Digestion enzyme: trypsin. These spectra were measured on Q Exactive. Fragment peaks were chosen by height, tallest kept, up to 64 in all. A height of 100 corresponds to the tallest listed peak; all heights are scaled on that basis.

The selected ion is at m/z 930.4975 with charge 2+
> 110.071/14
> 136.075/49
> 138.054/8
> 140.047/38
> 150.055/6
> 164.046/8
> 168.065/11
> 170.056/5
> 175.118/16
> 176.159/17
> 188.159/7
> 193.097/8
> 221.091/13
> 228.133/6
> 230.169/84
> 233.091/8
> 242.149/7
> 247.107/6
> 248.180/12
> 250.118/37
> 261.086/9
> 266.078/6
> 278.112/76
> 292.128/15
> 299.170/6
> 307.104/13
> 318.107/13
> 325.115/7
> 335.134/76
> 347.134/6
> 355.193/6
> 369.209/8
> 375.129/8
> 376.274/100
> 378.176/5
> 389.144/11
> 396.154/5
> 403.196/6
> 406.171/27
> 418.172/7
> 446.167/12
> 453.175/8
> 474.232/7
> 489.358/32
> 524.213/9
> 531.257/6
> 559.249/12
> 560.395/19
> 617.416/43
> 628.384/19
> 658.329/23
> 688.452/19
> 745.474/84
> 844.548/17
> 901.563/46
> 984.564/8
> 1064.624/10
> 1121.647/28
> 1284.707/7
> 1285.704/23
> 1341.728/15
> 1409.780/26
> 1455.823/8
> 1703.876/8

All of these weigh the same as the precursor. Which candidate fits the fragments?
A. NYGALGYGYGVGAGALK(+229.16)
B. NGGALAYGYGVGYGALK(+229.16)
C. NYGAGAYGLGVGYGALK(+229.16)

Choose A, NYGALGYGYGVGAGALK(+229.16).

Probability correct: 99%
Explained peaks:
376.274 y1
745.474 y6
230.169 intact tag
335.134 b3
278.112 b2
136.075 imm. Y
901.563 y8
617.416 y4
250.118 a2
489.358 y2
1121.647 y10
406.171 b4
560.395 y3
688.452 y5
844.548 y7
1341.728 y12
292.128 internal YGA
221.091 internal YG
318.107 b3-NH3
559.249 b6-NH3
389.144 b4-NH3
1064.624 y9
261.086 b2-NH3
193.097 internal YG-CO
242.149 internal GAL
1284.707 y11
299.170 internal GALG
228.133 internal VGA
378.176 a4